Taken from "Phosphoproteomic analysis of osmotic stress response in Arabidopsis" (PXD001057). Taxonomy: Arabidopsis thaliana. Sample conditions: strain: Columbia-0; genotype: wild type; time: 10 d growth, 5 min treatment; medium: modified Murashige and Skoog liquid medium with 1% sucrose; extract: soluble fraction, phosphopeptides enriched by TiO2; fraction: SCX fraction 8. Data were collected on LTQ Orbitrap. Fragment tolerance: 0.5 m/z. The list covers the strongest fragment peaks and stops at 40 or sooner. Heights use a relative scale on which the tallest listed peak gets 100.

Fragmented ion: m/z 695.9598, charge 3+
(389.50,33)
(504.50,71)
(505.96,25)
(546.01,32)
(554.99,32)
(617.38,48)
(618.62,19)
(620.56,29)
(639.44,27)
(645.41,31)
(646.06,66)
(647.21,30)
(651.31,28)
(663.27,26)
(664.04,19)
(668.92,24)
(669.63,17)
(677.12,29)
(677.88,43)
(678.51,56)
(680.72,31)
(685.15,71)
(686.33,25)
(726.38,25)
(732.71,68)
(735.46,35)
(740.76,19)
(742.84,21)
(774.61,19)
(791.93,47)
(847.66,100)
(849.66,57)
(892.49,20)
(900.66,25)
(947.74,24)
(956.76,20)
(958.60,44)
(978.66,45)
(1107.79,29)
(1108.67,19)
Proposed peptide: AVGS[Phospho]HC[Carbamidomethyl]SLSEMDDLDLTR
Match confidence: tentative
Alternative assignments: AVGSHC[Carbamidomethyl]S[Phospho]LSEMDDLDLTR - tentative; AVGSHC[Carbamidomethyl]SLS[Phospho]EMDDLDLTR - speculative
The doubt is over which residue is modified.
Species: Arabidopsis thaliana
Observed mass: 2084.858 Da
Ions assigned for the leading candidate:
389.50  y3
504.50  y4
732.71  y6
847.66  y7
978.66  y8
1107.79  y9
958.60  y16 2+
892.49  b8
620.56  b11 2+
677.88  b12 2+
735.46  b13 2+
791.93  b14 2+
849.66  b15 2+
956.76  b17 2+
505.96  b10-H3PO4 2+
668.92  b12-H2O 2+
726.38  b13-H2O 2+
947.74  b17-H2O 2+